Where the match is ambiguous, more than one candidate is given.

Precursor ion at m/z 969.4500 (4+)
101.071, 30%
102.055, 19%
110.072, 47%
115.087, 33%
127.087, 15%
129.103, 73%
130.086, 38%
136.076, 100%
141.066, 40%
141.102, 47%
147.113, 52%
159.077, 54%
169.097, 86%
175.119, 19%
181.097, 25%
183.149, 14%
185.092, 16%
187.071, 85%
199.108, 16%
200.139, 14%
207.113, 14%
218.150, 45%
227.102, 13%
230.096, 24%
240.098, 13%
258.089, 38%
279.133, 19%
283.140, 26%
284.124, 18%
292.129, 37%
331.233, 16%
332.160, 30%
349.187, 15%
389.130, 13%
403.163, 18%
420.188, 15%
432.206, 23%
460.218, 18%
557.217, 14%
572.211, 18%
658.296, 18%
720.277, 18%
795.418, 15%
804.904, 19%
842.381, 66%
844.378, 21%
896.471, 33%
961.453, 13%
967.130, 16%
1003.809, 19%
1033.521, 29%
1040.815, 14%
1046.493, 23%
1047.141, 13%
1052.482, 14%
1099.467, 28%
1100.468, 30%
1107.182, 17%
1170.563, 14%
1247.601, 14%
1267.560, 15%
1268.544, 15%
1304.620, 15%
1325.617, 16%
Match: GESDPAYQQYQDAANNLREDYKFHHTFSTEIAK via the M+1 peak, 70%; or GESDPAYQQYQDAAN[+0.9840]NLREDYKFHHTFSTEIAK, 10%; or GESDPAYQQYQDAANN[+0.9840]LREDYKFHHTFSTEIAK, 10%
Protein's organism: Homo sapiens
Precursor neutral mass: 3873.771 Da (M+1 peak)
Annotated peaks (first sequence): 136.076 (imm(Y)) | 187.071 (b2) | 129.103 (y1-H2O) | 159.077 (a2) | 147.113 (y1) | 110.072 (imm(H)) | 218.150 (y2) | 130.086 (y1-NH3) | 896.471 (y8) | 332.160 (int(PAY)) | 101.071 (imm(Q)) | 1033.521 (y9) | 102.055 (imm(E)) | 804.904 (y13^2) | 284.124 (int(DPA)) | 720.277 (b7) | 460.218 (int(PAYQ)) | 331.233 (y3) | 420.188 (int(YQQ)) | 795.418 (y7) | 200.139 (y2-H2O) | 557.217 (b6) | 389.130 (b4)

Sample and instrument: Taxonomy: Homo sapiens. Experimental condition: material: peripheral blood mononuclear cells; treatment: inflammatory stimulation plus dexamethasone; extract: cytoplasmic proteins. Protease for the digest: trypsin. Ions fragmented via HCD.